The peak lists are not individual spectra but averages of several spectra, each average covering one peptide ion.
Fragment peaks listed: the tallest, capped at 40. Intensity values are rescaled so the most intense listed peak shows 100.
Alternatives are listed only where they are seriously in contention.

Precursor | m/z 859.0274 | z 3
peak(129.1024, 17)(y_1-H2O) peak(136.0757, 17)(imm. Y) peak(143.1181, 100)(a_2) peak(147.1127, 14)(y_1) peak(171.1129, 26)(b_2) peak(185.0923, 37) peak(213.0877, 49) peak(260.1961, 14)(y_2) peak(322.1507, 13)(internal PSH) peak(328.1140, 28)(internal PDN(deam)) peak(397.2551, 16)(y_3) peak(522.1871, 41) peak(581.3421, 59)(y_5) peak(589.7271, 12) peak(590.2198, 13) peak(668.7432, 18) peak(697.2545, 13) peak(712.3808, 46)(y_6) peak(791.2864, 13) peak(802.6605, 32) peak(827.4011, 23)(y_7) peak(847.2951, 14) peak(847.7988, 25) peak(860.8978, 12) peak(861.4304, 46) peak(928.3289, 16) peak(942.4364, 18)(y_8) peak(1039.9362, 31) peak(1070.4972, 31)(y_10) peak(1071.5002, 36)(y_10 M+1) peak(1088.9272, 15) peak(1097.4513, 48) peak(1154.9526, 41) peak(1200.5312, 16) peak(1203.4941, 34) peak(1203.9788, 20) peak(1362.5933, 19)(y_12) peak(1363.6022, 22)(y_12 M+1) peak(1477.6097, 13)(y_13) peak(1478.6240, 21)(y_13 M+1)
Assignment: AVPDN(deam)GNYEHDYEGADDMPSHIK
P(correct): 55%
Alternatives: AVPDNGN(deam)YEHDYEGADDMPSHIK (40%)

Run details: This one is from Escherichia coli. Fragmentation: HCD.